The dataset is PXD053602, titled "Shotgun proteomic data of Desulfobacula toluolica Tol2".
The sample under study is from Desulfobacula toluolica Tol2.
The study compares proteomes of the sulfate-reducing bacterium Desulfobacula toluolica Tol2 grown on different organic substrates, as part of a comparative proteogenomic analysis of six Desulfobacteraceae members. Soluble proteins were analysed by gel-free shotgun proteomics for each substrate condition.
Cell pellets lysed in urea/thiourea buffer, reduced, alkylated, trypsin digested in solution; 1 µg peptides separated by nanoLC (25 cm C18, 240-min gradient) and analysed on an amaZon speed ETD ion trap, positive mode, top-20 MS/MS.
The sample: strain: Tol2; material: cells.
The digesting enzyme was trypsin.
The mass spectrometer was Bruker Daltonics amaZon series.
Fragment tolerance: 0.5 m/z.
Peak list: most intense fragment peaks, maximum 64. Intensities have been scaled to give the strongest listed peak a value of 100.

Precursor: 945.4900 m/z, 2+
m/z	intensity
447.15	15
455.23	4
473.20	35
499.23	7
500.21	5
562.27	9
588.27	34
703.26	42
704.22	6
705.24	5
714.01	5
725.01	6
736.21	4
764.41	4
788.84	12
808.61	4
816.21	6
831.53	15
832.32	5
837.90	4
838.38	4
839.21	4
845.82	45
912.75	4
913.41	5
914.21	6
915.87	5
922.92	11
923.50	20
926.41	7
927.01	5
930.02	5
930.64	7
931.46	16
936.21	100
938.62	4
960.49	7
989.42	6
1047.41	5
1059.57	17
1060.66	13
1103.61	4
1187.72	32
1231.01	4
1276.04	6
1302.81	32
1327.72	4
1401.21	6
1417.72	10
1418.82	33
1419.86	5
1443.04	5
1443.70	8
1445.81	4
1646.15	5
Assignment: AELEFLKVEKDDQVAR
Conf.: near certain
Alternatives: none
Formula: C83H136N22O28
Calculated mass: 1888.9894 Da
Bonds covered: 5 of 15
Species: Desulfobacula toluolica
Neutral mass: 1888.965 Da
Stretches of unproven order: A1-E2, E4-V8, E9-D11, Q13-R16
Peak identities:
m/z 455.23: y4-H2O
m/z 473.20: y4
m/z 562.27: a5
m/z 588.27: y5
m/z 703.26: y6 or b6
m/z 788.84: y13++
m/z 831.53: b7 or y7
m/z 845.82: y14++
m/z 913.41: b8-NH3
m/z 930.64: b8
m/z 936.21: parent-H2O++
m/z 960.49: y8
m/z 1059.57: y9 or b9
m/z 1187.72: y10 or b10
m/z 1302.81: b11
m/z 1417.72: b12